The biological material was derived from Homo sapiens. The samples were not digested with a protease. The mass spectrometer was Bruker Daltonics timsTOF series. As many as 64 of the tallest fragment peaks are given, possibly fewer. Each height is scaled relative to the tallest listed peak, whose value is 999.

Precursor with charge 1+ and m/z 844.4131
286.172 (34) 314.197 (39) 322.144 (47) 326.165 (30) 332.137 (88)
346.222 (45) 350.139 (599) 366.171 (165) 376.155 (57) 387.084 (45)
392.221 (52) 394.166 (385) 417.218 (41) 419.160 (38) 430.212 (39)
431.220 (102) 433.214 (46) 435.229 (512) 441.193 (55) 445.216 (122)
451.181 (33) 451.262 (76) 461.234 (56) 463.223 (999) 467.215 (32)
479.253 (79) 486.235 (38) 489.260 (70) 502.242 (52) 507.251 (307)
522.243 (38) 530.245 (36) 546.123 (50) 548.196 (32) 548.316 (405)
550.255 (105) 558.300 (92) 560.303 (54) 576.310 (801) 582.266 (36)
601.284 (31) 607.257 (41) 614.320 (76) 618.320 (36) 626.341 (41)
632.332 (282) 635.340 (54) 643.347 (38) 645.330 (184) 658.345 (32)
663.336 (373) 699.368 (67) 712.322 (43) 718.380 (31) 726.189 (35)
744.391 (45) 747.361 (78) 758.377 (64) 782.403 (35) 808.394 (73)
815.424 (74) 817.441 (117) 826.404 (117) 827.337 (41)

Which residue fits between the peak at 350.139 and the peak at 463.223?
The distance between the peaks is 113.084, which fits the residue mass of leucine or isoleucine (L/I), 113.084.

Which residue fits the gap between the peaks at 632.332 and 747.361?
The difference is 115.029, which corresponds to aspartate (D), residue mass 115.027.

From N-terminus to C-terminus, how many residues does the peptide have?
Peptide length = 7 residues.

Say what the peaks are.
a3+ at 322.144, b3+ at 350.139, internal DHL at 366.171, a4+ at 435.229, b4-H2O+ at 445.216, internal HLLS at 451.262, b4+ at 463.223, internal DHLL at 479.253, a5+ at 548.316, b5-H2O+ at 558.300, b5+ at 576.310, y5-H2O+ at 614.320, y5+ at 632.332, a6+ at 635.340, b6-H2O+ at 645.330, b6+ at 663.336, y6+ at 747.361, precursor-H2O+ at 826.404

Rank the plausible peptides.
PDHLLSY
Estimated probability: 90%
Also possible: n/a

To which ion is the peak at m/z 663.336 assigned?
That peak, m/z 663.336, is b6+: the first 6 residues (PDHLLS), charge 1+.

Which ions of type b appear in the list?
b3, b4, b5 and b6.